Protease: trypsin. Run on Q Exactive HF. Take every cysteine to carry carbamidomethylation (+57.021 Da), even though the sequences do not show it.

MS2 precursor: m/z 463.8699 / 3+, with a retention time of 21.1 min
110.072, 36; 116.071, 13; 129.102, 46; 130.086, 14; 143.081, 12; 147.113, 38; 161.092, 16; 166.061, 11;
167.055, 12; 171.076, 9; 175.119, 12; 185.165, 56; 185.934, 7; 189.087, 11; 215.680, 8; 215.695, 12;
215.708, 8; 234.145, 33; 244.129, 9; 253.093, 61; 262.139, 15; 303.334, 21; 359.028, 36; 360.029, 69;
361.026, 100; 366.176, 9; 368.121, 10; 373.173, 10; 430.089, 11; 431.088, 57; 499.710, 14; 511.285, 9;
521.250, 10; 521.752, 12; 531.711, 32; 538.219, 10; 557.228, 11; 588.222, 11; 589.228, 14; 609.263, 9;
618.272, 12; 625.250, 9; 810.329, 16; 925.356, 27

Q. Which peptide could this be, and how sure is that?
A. VIDHDGAGSM[+15.9949]EDK
Conf.: almost certain
Competing matches: n/a

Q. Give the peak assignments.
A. 110.072 = Imm-H | 129.102 = y1-H2O | 130.086 = y1-NH3 | 147.113 = y1 | 185.165 = a2 | 244.129 = y2-H2O | 262.139 = y2 | 366.176 = int. IDH | 368.121 = int. DHD | 373.173 = y3-H2O | 499.710 = y10-CH4SO++ | 531.711 = y10++ | 538.219 = y4 | 557.228 = y11-CH4SO++ | 589.228 = y11++ | 618.272 = y6-CH4SO | 625.250 = y5 | 810.329 = y8 | 925.356 = y9

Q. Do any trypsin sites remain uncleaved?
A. No missed sites.